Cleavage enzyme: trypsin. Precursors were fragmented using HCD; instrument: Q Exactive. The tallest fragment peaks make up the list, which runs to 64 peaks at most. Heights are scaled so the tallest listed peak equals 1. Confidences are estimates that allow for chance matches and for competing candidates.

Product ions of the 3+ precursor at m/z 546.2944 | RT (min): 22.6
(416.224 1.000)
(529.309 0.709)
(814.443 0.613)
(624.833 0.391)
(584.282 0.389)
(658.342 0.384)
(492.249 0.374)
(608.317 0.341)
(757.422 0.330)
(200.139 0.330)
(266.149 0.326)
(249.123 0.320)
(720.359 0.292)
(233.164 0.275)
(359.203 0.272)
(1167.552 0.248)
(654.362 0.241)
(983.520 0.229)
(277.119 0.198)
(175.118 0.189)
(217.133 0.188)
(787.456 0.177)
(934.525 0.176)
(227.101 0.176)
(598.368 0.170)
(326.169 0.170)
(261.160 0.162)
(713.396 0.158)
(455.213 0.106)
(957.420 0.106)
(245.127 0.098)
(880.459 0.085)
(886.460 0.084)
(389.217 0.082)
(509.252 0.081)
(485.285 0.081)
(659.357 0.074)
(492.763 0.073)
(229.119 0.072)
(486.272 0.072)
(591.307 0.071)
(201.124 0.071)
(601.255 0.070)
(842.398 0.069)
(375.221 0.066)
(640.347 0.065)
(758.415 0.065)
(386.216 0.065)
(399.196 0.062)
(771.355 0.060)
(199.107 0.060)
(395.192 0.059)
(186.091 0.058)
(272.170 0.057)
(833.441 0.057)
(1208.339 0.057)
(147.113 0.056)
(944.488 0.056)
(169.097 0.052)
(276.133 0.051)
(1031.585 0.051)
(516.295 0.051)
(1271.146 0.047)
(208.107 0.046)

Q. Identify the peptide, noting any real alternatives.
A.
1. LFQPPAPEVELGPSR - 99%

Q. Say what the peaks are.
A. y1 = 175.118, y3 = 359.203, y4 = 416.224, y5 = 529.309, y6 = 658.342, y7 = 757.422, y8 = 886.460, y9 = 983.520, y12++ = 624.833, b2 = 261.160, b3 = 389.217, b4 = 486.272, b6 = 654.362, b8 = 880.459, y2-NH3 = 245.127, y4-NH3 = 399.196, y6-H2O = 640.347, a2 = 233.164, internal PA = 169.097, internal PE-CO = 199.107, internal EV-CO = 201.124, internal PE = 227.101, internal EV = 229.119, internal PPA = 266.149, internal FQ = 276.133, internal PEV = 326.169, internal PAPE = 395.192, internal PEVE = 455.213, internal PPAPE = 492.249

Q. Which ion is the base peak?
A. m/z 416.224 is identified as y4, representing the last 4 residues (GPSR), charge 1+.

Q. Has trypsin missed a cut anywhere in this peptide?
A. Missed sites: 0.

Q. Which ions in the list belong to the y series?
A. y1, y3, y4, y5, y6, y7, y8, y9 and y12.

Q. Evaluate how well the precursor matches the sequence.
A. Error -0.4 ppm vs. calculated m/z 546.2946.